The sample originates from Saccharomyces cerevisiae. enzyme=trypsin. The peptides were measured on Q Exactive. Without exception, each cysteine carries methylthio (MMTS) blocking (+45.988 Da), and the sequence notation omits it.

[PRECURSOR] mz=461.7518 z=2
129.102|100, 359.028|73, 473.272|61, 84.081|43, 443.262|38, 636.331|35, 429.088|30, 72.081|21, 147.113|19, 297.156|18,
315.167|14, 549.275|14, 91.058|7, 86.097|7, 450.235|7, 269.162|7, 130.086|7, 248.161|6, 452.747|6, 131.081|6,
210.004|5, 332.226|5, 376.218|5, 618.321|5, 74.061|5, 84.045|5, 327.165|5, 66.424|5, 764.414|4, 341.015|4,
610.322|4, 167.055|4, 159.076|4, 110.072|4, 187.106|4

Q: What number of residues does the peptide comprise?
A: A total of 9 residues.

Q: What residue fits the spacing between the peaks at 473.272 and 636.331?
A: The spacing comes out at 163.059. That corresponds to tyrosine (Y), residue mass 163.063.

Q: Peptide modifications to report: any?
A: No modifications to list.

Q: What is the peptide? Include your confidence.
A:
1. GTKYPGATK, probability 99%

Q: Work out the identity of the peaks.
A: {"74.061": "imm. T", "84.081": "imm. K-NH3", "129.102": "y1-H2O", "130.086": "y1-NH3", "131.081": "a2", "147.113": "y1", "159.076": "b2", "248.161": "y2", "269.162": "b3-H2O", "327.165": "int(PGAT)", "376.218": "y4", "450.235": "b4", "452.747": "prec-H2O²⁺", "473.272": "y5", "618.321": "y6-H2O", "636.331": "y6"}

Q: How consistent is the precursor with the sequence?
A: Error in ppm: -3.2 (calculated m/z 461.7533).

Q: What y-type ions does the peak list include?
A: y1, y2, y4, y5 and y6.

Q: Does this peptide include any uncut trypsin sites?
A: The peptide has 1, after K3.